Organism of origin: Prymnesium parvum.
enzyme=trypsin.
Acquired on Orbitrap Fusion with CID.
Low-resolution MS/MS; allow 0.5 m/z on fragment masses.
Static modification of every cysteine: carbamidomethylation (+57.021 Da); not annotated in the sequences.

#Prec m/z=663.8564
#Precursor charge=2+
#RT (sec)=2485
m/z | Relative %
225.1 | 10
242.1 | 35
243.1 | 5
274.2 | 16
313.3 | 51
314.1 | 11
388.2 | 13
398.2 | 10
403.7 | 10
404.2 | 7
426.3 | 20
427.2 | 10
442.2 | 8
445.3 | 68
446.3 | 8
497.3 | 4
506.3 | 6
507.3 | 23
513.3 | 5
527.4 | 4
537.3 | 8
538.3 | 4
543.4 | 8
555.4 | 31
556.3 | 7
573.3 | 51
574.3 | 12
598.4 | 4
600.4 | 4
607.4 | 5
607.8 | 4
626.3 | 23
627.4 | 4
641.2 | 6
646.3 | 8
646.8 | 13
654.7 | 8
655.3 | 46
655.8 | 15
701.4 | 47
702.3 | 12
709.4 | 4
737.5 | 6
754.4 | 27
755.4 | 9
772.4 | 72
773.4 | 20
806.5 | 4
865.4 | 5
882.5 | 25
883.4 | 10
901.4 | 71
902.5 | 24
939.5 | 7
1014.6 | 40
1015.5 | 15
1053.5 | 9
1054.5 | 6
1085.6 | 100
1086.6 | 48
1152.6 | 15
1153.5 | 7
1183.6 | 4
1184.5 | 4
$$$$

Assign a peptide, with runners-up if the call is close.
IQALEAQQGNVR (0.99)

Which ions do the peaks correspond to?
1085.6: y10; 772.4: y7; 901.4: y8; 445.3: y4; 313.3: b3; 573.3: y5; 1086.6: y10 13C; 701.4: y6; 655.3: p-H2O++; 1014.6: y9; 242.1: b2; 555.4: b5; 754.4: b7; 882.5: b8; 902.5: y8 13C; 626.3: b6; 773.4: y7 13C; 426.3: b4; 274.2: y2; 1152.6: b11; 1015.5: y9 13C; 655.8: p-NH3++; 388.2: y3; 702.3: y6 13C; 574.3: y5 13C; 225.1: b2-NH3; 398.2: a4; 1053.5: b10; 537.3: b5-H2O; 446.3: y4 13C; 543.4: y10++; 1153.5: b11 13C; 939.5: b9; 1054.5: b10 13C; 737.5: b7-NH3; 607.4: y11++; 865.4: b8-NH3; 627.4: b6 13C; 527.4: a5

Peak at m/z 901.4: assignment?
Identity of m/z 901.4: y8 - the last 8 residues (EAQQGNVR), charge 1+.

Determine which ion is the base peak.
Ion y10 is the peak at m/z 1085.6: the last 10 residues (ALEAQQGNVR), charge 1+.

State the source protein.
K Homology domain-containing protein (AB1Y20_013767, A0AB34IGE5), residues 21 to 32.